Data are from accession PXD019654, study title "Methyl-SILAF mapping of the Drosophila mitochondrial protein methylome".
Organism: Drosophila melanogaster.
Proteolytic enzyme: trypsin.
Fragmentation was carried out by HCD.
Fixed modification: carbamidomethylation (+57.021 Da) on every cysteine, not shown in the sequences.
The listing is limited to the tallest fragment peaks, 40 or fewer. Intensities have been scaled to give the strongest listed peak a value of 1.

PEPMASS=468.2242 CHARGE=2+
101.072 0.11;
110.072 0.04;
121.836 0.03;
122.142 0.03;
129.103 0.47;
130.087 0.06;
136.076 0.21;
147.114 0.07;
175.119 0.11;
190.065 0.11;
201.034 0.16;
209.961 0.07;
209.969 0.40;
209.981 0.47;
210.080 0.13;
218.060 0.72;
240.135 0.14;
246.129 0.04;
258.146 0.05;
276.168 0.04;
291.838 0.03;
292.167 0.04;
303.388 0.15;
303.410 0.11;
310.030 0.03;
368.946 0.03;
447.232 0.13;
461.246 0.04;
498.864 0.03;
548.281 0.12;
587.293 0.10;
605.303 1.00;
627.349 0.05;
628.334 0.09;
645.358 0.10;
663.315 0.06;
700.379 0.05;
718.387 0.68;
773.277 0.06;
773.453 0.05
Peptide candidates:
1. GCIGTSGQR [99%]
Matched intensity: 49%
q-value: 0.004
From protein: aldehyde dehydrogenase (NAD(+)) (Aldh7A1, Q8SXQ1)
Residues: 318-326
Precursor neutral mass: 934.434 Da
Ion assignments:
y6	605.303
b2	218.060
y7	718.387
y4	447.232
y5	548.281
immonium Q	101.072
a2	190.065
y1	175.119
y6-H2O	587.293
y7-H2O	700.379